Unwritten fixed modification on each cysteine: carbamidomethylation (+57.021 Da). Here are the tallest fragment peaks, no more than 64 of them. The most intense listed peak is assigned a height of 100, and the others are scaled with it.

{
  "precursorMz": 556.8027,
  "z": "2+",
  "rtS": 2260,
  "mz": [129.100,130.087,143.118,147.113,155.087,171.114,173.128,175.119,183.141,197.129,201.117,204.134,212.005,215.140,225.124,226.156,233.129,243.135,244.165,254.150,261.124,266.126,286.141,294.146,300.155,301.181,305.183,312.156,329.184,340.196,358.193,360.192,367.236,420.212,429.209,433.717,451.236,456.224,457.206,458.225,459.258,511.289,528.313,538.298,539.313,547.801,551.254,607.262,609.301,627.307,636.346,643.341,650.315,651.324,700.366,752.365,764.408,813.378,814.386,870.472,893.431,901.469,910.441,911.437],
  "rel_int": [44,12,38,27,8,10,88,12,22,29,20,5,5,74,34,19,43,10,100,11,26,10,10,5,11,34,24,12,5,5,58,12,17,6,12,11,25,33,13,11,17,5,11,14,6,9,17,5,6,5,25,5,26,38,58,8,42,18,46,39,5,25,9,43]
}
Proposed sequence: ELGIGDQGVPK
Confidence in the match: confident, 99%
Elemental formula: C48H81N13O17
Theoretical neutral mass: 1111.5873 Da
Matched intensity: 31%
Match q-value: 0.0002
Organism: Brucella abortus
Measured neutral mass: 1111.591 Da
Peak assignments:
| m/z | ion |
|---|---|
| 130.09 | y1-NH3 |
| 147.11 | y1 |
| 215.14 | a2 |
| 225.12 | b2-H2O |
| 226.16 | y2-H2O |
| 243.14 | b2 |
| 244.17 | y2 |
| 254.15 | int. GVP |
| 286.14 | int. IGD |
| 300.16 | b3 |
| 511.29 | y5-NH3 |
| 528.31 | y5 |
| 547.80 | parent-H2O++ |
| 643.34 | y6 |
| 700.37 | y7 |
| 752.37 | b8-H2O |
| 870.47 | y9 |
Probably mixed in: TVPYVMDGTK (2+, m/z 555.78): y3 305.18, y4 420.21, y5 551.25, y6 650.32, y7 813.38, y8 910.44

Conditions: Sample: Brucella abortus. The sample: strain: 104-M; material: cells. The digesting enzyme was trypsin. The instrument was Q Exactive.